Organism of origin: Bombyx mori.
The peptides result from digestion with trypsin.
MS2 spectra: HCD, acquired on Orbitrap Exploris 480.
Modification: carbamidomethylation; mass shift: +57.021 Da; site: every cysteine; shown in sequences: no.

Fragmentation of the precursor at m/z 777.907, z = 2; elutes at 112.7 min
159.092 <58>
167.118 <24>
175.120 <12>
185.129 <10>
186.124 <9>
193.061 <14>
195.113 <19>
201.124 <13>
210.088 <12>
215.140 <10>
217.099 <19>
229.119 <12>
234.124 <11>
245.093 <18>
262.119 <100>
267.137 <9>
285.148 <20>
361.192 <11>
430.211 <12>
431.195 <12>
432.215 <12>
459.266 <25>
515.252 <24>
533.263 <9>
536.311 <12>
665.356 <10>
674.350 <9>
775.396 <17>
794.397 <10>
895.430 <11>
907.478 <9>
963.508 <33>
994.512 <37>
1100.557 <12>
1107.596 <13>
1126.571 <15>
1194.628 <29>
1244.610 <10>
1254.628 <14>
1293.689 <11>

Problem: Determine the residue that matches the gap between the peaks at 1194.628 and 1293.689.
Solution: It works out to 99.061, which fits valine (V) (residue mass 99.068).

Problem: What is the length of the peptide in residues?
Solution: It has 13 residues.

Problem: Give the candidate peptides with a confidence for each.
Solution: FNVSISLEEFIEK
Estimated confidence: confident, 99%

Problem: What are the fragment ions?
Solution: internal SI = 201.124, a2 = 234.124, b2-17 = 245.093, b2 = 262.119, b3 = 361.192, b4-18 = 430.211, b4-17 = 431.195, y4 = 536.311, y5 = 665.356, y6 = 794.397, y7 = 907.478, y8 = 994.512, y9 = 1107.596, y10 = 1194.628, y11 = 1293.689

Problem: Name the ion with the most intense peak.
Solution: Identity of m/z 262.119: b2 - the first 2 residues (FN), charge 1+.

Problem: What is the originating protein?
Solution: Lysine--tRNA ligase (101740883, A0A8R2AK49), residues 98 to 110.

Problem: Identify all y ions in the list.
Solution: y4, y5, y6, y7, y8, y9, y10 and y11.